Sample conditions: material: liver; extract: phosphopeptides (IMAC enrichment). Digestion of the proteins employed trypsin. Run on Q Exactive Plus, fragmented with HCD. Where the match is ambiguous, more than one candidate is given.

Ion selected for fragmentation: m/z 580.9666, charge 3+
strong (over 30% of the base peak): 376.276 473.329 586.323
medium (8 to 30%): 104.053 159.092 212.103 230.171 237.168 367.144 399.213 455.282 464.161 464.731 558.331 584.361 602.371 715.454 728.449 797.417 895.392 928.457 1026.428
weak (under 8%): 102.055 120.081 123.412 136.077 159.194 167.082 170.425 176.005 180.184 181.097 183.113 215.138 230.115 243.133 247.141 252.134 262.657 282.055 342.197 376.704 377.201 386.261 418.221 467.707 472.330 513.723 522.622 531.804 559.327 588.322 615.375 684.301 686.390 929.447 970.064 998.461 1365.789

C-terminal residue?
Residue: lysine (K).

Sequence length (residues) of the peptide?
Residue count: 11.

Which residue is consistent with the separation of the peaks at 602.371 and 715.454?
gap=113.083; residue=leucine or isoleucine (L/I); residue mass=113.084

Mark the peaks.
376.276: y(1) +K[TMT6plex]
473.329: y(2) +P
237.168: y(2)^2
602.371: y(3) +E
715.454: y(4) +L
386.261: b(2) +[TMT6plex]-GV
684.301: b(4) +S[Phospho]M
895.392: b(6) +PN
1026.428: b(7) +M
584.361: y(3)-H2O
455.282: b(3)-H3PO4
586.323: b(4)-H3PO4
797.417: b(6)-H3PO4
928.457: b(7)-H3PO4
212.103: int(PN)
215.138: int(LE-CO)
243.133: int(LE)
102.055: imm. E
104.053: imm. M
230.171: tag ion

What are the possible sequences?
1. [TMT6plex]-GVS[Phospho]MPNMLEPK[TMT6plex] (confidence 0.99)

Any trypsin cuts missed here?
Missed cleavages: none.

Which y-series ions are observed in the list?
y1, y2, y3 and y4.

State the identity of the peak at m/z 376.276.
What appears at m/z 376.276 is y(1), namely the last residue (K), charge 1+.